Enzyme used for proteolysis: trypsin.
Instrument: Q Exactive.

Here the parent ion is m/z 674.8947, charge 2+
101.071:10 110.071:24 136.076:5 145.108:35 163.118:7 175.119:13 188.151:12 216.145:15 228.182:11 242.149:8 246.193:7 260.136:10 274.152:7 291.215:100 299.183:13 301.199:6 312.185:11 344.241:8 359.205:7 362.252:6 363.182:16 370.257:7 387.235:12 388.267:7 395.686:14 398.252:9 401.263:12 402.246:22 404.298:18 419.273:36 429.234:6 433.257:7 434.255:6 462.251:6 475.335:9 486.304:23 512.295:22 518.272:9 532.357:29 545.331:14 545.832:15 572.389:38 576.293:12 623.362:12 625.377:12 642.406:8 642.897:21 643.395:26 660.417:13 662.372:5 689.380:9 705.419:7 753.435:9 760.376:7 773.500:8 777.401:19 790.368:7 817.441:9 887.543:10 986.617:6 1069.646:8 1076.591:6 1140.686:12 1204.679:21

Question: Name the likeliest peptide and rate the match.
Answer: [iTRAQ4plex]-AM[Oxidation]VNLQIQK[iTRAQ4plex]
Confidence: very strong
Not ruled out: none close

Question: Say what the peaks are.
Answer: imm. Q at 101.071, whole tag at 145.108, a(1) at 188.151, b(1) at 216.145, y(1) at 291.215, b(2)-CH4SO at 299.183, b(2) at 363.182, b(3)-CH4SO at 398.252, y(2)-H2O at 401.263, y(2)-NH3 at 402.246, y(2) at 419.273, a(3) at 434.255, b(3) at 462.251, b(4)-CH4SO at 512.295, y(3) at 532.357, b(4) at 576.293, b(5)-CH4SO at 625.377, y(4)-H2O at 642.406, prec-CH4SO 2+ at 642.897, y(4)-NH3 at 643.395, y(4) at 660.417, b(5) at 689.380, b(6)-CH4SO at 753.435, y(5) at 773.500, b(6) at 817.441, y(6) at 887.543, y(7) at 986.617, y(8)-CH4SO at 1069.646